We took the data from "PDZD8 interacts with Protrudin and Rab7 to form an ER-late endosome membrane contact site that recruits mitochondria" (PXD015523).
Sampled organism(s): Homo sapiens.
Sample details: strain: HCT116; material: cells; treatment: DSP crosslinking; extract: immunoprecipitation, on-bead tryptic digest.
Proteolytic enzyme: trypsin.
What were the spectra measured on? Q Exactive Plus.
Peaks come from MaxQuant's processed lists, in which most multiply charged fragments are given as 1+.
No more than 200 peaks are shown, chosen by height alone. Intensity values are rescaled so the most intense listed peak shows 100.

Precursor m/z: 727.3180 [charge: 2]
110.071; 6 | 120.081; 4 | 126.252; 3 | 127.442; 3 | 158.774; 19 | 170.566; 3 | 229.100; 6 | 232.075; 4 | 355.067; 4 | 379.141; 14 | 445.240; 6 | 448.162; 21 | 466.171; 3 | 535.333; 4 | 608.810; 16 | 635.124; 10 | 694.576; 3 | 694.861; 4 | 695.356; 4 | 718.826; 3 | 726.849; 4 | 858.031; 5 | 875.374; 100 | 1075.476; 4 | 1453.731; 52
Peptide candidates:
* C(cam)AFSIPNNC(cam)SGAR 90%
Calculated monoisotopic mass: 1452.6238 Da
Error: -1.6 ppm
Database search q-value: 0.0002
Protein: Serine/threonine-protein kinase D2 (PRKD2, Q9BZL6)
Species: Homo sapiens
Observed mass: 1452.621 Da
Order taken from the database: C1-A2, P6-R13
Fragment ions:
Imm-F	120.081
b2	232.075
b3	379.141
int. FSIP	445.240
b4-H2O	448.162
b4	466.171
y8	875.374
y10	1075.476